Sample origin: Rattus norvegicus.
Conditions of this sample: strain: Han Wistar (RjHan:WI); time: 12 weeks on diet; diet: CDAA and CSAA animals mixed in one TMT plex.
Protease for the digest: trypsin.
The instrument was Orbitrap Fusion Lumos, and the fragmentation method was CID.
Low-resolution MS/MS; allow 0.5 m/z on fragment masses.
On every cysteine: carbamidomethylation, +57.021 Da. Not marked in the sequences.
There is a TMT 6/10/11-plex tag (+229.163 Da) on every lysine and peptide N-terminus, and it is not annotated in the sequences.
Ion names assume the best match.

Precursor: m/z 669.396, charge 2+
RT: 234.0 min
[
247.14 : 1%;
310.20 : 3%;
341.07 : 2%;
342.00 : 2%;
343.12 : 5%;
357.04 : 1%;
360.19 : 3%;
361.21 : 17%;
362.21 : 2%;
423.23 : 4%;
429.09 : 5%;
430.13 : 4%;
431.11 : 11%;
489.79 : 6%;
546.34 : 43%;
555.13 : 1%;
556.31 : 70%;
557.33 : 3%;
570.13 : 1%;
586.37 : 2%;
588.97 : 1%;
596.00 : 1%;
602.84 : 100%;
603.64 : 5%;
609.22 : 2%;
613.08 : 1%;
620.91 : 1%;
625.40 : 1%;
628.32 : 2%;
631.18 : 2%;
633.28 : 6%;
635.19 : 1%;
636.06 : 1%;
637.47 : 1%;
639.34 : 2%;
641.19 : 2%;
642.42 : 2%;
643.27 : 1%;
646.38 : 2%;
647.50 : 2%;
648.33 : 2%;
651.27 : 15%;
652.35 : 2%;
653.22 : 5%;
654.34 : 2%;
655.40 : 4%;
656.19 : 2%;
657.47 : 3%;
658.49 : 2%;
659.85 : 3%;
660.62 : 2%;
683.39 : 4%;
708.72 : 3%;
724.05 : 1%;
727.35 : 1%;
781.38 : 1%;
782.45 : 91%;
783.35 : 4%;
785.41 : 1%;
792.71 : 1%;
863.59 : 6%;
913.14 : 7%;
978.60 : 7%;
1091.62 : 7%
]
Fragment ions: y2 (247.14), y3 (360.19), y5 (556.31), y5 13C (557.33), b4 (683.39), b5 (782.45), b5 13C (783.35), b7 (978.60), b8 (1091.62)
Peptide: DPQLVPVLID
Match probability: 98%
Other candidates: none in contention
Modified residues: only the fixed ones; Chemical formula: C59[13C]4H105N12[15N]O18; Monoisotopic mass: 1336.7805 Da; Backbone bonds with an ion: 4 of 9; Protein match: Sterol-4-alpha-carboxylate 3-dehydrogenase, decarboxylating (Nsdhl, Q5PPL3); Position in protein: 197-206; Organism: Rattus norvegicus; Observed mass: 1336.777 Da; Cleavage: one end was not made by the enzyme; Order not shown by the fragments: D1-L4, P6-V7, I9-D10